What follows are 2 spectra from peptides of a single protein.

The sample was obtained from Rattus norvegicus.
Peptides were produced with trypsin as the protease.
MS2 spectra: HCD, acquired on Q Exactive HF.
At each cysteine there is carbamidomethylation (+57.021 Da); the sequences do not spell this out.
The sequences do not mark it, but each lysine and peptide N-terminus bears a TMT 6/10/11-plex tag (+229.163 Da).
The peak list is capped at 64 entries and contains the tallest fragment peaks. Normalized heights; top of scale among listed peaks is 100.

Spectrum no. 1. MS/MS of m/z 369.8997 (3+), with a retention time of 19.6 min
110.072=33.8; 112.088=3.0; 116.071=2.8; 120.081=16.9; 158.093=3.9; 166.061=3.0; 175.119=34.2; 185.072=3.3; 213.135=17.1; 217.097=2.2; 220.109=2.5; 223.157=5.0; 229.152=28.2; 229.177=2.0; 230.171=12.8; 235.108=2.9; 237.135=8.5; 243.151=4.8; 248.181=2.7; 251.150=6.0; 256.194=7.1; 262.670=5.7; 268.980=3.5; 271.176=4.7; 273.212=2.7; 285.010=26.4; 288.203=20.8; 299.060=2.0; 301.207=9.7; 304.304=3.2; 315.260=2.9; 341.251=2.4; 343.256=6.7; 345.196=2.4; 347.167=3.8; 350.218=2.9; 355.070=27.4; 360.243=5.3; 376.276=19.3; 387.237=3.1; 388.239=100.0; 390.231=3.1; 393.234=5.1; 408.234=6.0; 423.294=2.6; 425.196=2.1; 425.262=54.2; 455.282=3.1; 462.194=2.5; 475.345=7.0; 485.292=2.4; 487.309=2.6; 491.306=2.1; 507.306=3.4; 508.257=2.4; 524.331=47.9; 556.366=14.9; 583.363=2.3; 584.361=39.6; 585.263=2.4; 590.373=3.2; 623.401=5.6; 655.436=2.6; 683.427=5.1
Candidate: ASPVVHIR
Certainty: almost certain, 99%
Peak assignments: 110.072: imm H; 112.088: imm R-NH3; 158.093: y1-NH3; 175.119: y1; 213.135: y3^2; 223.157: int. HI-CO; 230.171: whole tag; 237.135: int. VH; 251.150: int. HI; 262.670: y4^2; 271.176: y2-NH3; 273.212: a1; 288.203: y2; 301.207: b1; 350.218: int. VHI; 360.243: a2; 388.239: b2; 408.234: y3-NH3; 425.262: y3; 485.292: b3; 507.306: y4-NH3; 524.331: y4; 556.366: a4; 584.361: b4; 623.401: y5; 655.436: a5; 683.427: b5

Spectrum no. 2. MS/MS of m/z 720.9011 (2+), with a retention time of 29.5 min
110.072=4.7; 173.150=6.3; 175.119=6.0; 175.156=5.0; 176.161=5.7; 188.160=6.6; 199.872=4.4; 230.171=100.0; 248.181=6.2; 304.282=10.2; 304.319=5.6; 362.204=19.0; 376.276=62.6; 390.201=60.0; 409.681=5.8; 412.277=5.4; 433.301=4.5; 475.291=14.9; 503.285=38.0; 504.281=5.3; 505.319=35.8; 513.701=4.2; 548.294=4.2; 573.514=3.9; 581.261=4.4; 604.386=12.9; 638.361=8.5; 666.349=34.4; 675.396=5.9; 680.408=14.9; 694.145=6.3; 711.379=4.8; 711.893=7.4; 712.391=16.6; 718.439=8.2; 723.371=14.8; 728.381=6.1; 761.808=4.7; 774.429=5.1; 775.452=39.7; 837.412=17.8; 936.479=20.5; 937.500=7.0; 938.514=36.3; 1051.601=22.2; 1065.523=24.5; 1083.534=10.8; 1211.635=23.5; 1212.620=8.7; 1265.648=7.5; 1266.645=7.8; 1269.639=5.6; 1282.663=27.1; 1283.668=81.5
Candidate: CLYGNVEK
Certainty: almost certain, 99%
Peak assignments: 230.171: whole tag; 362.204: a1; 376.276: y1; 390.201: b1; 475.291: a2; 503.285: b2; 505.319: y2; 604.386: y3; 666.349: b3; 711.893: precursor-H2O^2; 712.391: precursor-NH3^2; 723.371: b4; 775.452: y5; 837.412: b5; 936.479: b6; 938.514: y6; 1051.601: y7; 1065.523: b7

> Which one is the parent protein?
Heterogeneous nuclear ribonucleoprotein L (Hnrnpl, F1LQ48).

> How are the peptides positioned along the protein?
ASPVVHIR (97-104), CLYGNVEK (438-445).

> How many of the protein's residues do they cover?
Out of 623 residues, 16; that is 3%.